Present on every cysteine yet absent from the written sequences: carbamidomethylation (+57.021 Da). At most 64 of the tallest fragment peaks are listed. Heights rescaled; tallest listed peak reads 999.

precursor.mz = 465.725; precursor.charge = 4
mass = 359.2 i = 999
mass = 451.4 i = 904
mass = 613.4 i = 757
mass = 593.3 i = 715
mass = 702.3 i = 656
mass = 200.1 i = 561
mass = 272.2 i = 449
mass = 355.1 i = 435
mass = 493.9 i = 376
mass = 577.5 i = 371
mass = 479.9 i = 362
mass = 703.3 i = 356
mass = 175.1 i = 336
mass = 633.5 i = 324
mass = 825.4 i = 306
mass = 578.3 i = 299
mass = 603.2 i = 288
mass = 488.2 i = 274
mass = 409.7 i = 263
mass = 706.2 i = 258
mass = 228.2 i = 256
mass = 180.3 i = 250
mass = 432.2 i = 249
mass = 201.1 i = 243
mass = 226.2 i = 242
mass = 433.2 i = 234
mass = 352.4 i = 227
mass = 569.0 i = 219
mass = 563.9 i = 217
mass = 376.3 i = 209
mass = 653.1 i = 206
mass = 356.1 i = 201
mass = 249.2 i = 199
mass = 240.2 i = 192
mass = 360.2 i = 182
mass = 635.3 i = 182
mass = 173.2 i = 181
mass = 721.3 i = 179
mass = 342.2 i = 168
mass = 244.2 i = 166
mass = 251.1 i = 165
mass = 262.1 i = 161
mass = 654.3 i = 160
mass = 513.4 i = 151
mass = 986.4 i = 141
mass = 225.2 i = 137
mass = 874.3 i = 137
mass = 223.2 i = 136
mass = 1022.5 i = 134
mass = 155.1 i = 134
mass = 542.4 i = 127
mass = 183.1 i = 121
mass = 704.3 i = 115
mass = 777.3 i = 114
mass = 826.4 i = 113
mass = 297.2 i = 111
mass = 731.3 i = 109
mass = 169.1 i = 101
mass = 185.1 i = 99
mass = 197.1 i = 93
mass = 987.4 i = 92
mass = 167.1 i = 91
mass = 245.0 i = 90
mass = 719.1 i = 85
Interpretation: AESHSLHSHPAAFEPSR
Confidence: almost certain
Molecular formula: C80H118N26O26
Cleavages seen: 8 of 16
From protein: Genetic suppressor element 1 (GSE1, Q14687)
Residues: 600-616
Measured neutral mass: 1858.871 Da
Fragment annotation: 173.2 a2, 175.1 y1, 180.3 y3^2, 183.1 b2-18, 262.1 y2, 359.2 y3, 360.2 y3 iso1, 488.2 y4, 493.9 b9^2, 542.4 b10^2, 577.5 b11^2, 613.4 b12^2, 635.3 y5, 706.2 y6, 777.3 y7, 986.4 b9, 987.4 b9 iso1

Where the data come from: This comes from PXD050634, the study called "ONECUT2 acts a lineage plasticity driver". Derived from Homo sapiens. Sample details: treatment: Myc-Trap pull-down (bait ONECUT2-myc); extract: Myc-Trap immunoprecipitate, in-gel tryptic digest. Proteolysis was carried out with trypsin. Spectra from Orbitrap Fusion Lumos. The fragment scans are low resolution (about ±0.5 m/z).